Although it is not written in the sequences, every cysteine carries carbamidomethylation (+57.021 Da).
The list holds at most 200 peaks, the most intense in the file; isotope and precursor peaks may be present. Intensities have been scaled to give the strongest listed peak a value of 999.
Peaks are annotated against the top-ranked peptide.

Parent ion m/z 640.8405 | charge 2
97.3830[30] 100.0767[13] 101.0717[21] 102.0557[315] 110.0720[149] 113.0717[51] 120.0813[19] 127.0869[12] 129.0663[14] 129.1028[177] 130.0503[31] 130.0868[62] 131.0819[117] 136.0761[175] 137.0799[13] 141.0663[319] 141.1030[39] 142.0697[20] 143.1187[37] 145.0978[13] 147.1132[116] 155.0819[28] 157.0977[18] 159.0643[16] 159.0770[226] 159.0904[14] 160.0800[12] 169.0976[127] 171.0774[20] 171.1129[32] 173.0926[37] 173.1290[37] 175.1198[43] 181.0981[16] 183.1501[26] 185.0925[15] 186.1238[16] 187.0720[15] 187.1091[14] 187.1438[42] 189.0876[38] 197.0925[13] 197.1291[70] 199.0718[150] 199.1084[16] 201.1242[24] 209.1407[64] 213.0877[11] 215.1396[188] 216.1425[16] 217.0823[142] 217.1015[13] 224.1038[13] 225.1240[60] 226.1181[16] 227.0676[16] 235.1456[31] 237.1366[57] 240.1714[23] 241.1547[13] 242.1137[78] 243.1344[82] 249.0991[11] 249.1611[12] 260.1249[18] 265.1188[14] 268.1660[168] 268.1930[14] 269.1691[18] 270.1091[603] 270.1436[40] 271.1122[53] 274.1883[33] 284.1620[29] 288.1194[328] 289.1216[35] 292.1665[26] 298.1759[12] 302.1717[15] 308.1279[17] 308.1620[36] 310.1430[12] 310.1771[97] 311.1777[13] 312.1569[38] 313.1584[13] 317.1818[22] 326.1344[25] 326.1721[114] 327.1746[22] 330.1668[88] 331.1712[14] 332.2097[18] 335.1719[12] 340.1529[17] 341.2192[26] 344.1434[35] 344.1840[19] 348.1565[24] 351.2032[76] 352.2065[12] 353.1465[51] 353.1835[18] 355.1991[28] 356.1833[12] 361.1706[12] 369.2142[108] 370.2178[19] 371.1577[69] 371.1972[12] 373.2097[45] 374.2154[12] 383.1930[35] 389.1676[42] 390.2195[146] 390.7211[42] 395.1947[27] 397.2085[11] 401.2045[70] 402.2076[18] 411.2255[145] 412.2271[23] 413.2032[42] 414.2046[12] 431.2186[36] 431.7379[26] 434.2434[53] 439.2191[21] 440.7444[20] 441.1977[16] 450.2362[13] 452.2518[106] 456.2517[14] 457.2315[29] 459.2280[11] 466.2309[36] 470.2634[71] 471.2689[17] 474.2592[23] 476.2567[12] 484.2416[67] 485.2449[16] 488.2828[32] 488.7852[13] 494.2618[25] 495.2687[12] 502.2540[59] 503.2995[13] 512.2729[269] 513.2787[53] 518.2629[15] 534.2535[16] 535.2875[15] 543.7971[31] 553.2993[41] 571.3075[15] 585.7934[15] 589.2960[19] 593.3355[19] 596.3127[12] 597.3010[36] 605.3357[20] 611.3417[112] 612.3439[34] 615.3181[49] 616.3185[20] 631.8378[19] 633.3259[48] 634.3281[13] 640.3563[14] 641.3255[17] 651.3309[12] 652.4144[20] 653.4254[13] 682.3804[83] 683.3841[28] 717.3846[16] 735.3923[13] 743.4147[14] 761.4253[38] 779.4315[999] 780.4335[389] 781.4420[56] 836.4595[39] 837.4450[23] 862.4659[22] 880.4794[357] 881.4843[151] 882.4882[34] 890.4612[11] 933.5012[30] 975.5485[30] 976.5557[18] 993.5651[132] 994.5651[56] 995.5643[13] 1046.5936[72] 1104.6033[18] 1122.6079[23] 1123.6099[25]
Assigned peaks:
m/z 147.1132: y1+
m/z 310.1771: y2+
m/z 411.2255: y3+
m/z 512.2729: y4+
m/z 611.3417: y5+
m/z 682.3804: y6+
m/z 779.4315: y7+
m/z 390.2195: y7++
m/z 880.4794: y8+
m/z 440.7444: y8++
m/z 993.5651: y9+
m/z 1122.6079: y10+
m/z 159.0770: b2+
m/z 288.1194: b3+
m/z 401.2045: b4+
m/z 502.2540: b5+
m/z 129.1028: y1-H2O+
m/z 130.0868: y1-NH3+
m/z 292.1665: y2-H2O+
m/z 494.2618: y4-H2O+
m/z 593.3355: y5-H2O+
m/z 761.4253: y7-H2O+
m/z 862.4659: y8-H2O+
m/z 431.7379: y8-H2O++
m/z 975.5485: y9-H2O+
m/z 488.2828: y9-H2O++
m/z 1104.6033: y10-H2O+
m/z 553.2993: y10-NH3++
m/z 596.3127: y11-H2O++
m/z 141.0663: b2-H2O+
m/z 270.1091: b3-H2O+
m/z 383.1930: b4-H2O+
m/z 484.2416: b5-H2O+
m/z 131.0819: a2+
m/z 260.1249: a3+
m/z 373.2097: a4+
m/z 474.2592: a5+
m/z 631.8378: p-H2O++
m/z 141.1030: int. PA-CO
m/z 143.1187: int. AV-CO
m/z 169.0976: int. PA
m/z 171.1129: int. AV
m/z 173.1290: int. VT-CO
m/z 181.0981: int. TP-H2O
m/z 187.1438: int. LT-CO
m/z 189.0876: int. SE-CO
m/z 197.1291: int. LT-H2O
m/z 199.0718: int. SE-H2O
m/z 199.1084: int. TP
m/z 201.1242: int. VT
m/z 215.1396: int. LT
m/z 217.0823: int. SE
m/z 225.1240: int. EL-H2O
m/z 243.1344: int. EL
m/z 265.1188: int. TY
m/z 268.1660: int. PAV
m/z 270.1436: int. TPA
m/z 284.1620: int. VTT-H2O
m/z 302.1717: int. VTT
m/z 312.1569: int. SEL-H2O
m/z 326.1721: int. ELT-H2O
m/z 330.1668: int. SEL
m/z 344.1840: int. ELT
m/z 369.2142: int. TPAV
m/z 470.2634: int. PAVTT
m/z 633.3259: int. PAVTTY
m/z 102.0557: immonium E
m/z 136.0761: immonium Y
m/z 137.0799: immonium Y 13C
m/z 142.0697: b2-H2O+ 13C
m/z 160.0800: b2+ 13C
m/z 216.1425: int. LT 13C
m/z 269.1691: int. PAV 13C
m/z 271.1122: b3-H2O+ 13C
m/z 289.1216: b3+ 13C
m/z 311.1777: y2+ 13C
m/z 313.1584: int. SEL-H2O 13C
m/z 327.1746: int. ELT-H2O 13C
m/z 331.1712: int. SEL 13C
m/z 370.2178: int. TPAV 13C
m/z 374.2154: a4+ 13C
m/z 390.7211: y7++ 13C
m/z 402.2076: b4+ 13C
m/z 412.2271: y3+ 13C
m/z 471.2689: int. PAVTT 13C
m/z 485.2449: b5-H2O+ 13C
m/z 488.7852: y9-H2O++ 13C
m/z 495.2687: y4-H2O+ 13C
m/z 513.2787: y4+ 13C
m/z 612.3439: y5+ 13C
m/z 634.3281: int. PAVTTY 13C
m/z 683.3841: y6+ 13C
m/z 780.4335: y7+ 13C
m/z 781.4420: y7+ 13C2
m/z 881.4843: y8+ 13C
m/z 882.4882: y8+ 13C2
m/z 976.5557: y9-H2O+ 13C
m/z 994.5651: y9+ 13C
m/z 995.5643: y9+ 13C2
m/z 1123.6099: y10+ 13C
Best hit: ASELTPAVTTYK
Match confidence: firm, 99%
Mods: none
Molecular formula: C57H93N13O20
Theoretical neutral mass: 1279.6660 Da
Bond coverage: 10 of 11
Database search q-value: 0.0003
Taxon: Streptococcus sp.
Neutral mass: 1279.666 Da
Termini: one end was not made by the enzyme

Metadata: enzyme=trypsin. The spectra come from Q Exactive HF, and fragmentation was by HCD.